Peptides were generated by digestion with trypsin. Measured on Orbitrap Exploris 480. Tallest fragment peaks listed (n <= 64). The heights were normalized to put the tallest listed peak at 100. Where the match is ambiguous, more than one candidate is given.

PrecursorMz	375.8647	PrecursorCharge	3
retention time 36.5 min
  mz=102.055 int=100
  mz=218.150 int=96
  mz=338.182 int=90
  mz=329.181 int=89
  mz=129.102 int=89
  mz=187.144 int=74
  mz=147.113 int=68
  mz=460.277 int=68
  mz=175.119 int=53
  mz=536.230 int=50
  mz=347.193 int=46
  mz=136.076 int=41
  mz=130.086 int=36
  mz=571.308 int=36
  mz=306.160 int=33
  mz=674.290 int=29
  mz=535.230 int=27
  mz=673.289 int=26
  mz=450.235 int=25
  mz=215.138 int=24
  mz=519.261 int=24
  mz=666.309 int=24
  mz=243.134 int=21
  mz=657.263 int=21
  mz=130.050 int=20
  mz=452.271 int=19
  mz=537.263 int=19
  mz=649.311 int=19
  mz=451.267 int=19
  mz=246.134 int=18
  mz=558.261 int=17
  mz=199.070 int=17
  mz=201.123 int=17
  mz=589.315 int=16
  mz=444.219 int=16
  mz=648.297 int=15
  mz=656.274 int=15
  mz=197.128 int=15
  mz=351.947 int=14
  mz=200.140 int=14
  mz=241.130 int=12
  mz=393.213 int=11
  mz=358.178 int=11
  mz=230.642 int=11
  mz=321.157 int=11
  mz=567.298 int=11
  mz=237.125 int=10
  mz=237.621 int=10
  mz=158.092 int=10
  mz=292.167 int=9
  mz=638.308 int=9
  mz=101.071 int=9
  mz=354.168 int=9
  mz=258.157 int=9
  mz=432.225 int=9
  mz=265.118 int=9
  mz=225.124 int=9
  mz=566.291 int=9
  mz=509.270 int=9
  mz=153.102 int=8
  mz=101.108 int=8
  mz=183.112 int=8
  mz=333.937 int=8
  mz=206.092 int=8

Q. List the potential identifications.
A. KYTGSELEAK
ID confidence: 99%

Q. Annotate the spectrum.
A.
101.11: a1
102.06: imm(E)
129.10: y1-H2O
130.09: y1-NH3
136.08: imm(Y)
147.11: y1
200.14: y2-H2O
201.12: y2-NH3
215.14: internal EL-CO
218.15: y2
225.12: internal EL-H2O
230.64: y4(2+)
237.13: internal YT-CO
243.13: internal EL
265.12: internal YT
292.17: b2
329.18: y3-H2O
347.19: y3
393.21: b3
432.23: b4-H2O
450.24: b4
460.28: y4
509.27: a5
519.26: b5-H2O
537.26: b5
571.31: y5-H2O
589.32: y5
648.30: b6-H2O
666.31: b6
Likely also present: TREGNDLYR [z=3] - y1 175.12, b2 258.16, y2 338.18, b4 444.22, y3 451.27, b5 558.26, y4 566.29, b6 673.29